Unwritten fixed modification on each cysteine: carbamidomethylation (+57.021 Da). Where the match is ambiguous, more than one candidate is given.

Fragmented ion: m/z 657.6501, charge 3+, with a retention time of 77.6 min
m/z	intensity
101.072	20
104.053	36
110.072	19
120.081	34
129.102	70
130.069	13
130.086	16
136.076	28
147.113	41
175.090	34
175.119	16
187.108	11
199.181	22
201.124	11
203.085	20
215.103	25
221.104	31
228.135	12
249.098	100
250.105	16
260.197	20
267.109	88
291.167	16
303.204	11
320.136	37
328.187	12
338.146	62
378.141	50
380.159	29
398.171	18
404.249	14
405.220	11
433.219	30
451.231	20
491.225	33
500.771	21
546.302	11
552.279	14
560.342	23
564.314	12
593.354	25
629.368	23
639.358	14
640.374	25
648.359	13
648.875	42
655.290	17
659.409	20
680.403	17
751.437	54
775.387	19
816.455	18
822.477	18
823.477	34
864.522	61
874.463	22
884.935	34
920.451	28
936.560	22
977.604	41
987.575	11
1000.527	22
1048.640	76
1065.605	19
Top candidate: MASSDLLEKTDLDSGGFGK
Confidence in the match: 0.60
Competing matches: another sequence or form (prob. 0.40)
Precursor neutral mass: 1969.928 Da
What each peak is: 147.113 [y1], 552.279 [y6], 884.935 [y17++], 920.451 [y18++], 203.085 [b2], 129.102 [y1-H2O], 130.086 [y1-NH3], 187.108 [y2-NH3], 175.090 [a2], 104.053 [imm M], 120.081 [imm F]
Another precursor seems to contribute: EHALLAYTLGVK (2+), giving 267.109 [b2], 303.204 [y3], 338.146 [b3], 451.231 [b4], 564.314 [b5], 680.403 [y6], 751.437 [y7], 864.522 [y8], 977.604 [y9], 1048.640 [y10]

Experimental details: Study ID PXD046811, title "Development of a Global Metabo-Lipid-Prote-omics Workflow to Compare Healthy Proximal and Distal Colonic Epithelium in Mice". This one is from Mus musculus. Conditions of this sample: genotype: wild type; health: healthy. The protease here was trypsin. Tandem mass spectra were obtained on Q Exactive HF-X by means of HCD fragmentation.